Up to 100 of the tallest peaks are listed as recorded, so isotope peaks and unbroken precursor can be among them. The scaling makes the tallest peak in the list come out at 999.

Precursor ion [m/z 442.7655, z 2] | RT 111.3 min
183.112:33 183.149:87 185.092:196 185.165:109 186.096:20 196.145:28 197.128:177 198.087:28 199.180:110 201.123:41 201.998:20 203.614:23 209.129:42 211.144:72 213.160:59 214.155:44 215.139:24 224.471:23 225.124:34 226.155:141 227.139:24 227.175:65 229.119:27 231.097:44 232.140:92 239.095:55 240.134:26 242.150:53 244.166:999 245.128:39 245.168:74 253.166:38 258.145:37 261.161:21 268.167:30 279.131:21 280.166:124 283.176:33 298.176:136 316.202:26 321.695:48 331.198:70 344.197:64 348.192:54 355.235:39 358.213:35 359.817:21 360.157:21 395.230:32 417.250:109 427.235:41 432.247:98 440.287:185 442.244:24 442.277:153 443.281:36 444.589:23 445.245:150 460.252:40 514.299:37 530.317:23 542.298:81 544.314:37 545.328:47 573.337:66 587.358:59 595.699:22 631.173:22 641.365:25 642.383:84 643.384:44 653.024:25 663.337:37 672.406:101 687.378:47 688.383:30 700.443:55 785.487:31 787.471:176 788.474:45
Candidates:
- PSLFPVPK - 0.99
PTMs: none
Chemical formula: C44H69N9O10
Precursor mass error: -0.3 ppm
Explained intensity: 56%
Cleavages seen: 6 of 7
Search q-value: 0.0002
Identified fragments: 183.11 [internal SL-H2O], 185.09 [b2], 186.10 [b2+i], 197.13 [internal PV], 201.12 [internal SL], 226.16 [y2-H2O], 227.14 [y2-NH3], 244.17 [y2], 245.13 [internal FP], 245.17 [y2+i], 261.16 [internal LF], 280.17 [b3-H2O], 298.18 [b3], 344.20 [internal FPV], 348.19 [internal SLF], 358.21 [internal LFP], 417.25 [a4], 427.24 [b4-H2O], 440.29 [y4], 445.25 [b4], 514.30 [a5], 542.30 [b5], 587.36 [y5], 641.37 [b6], 700.44 [y6], 787.47 [y7], 788.47 [y7+i]

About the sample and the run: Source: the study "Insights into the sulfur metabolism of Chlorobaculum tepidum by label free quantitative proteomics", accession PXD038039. organism=Chlorobaculum tepidum TLS. Experimental condition: material: whole cell lysate; time: 40 hours post incubation. Protein cleavage by trypsin. The technique used to fragment the peptides was HCD.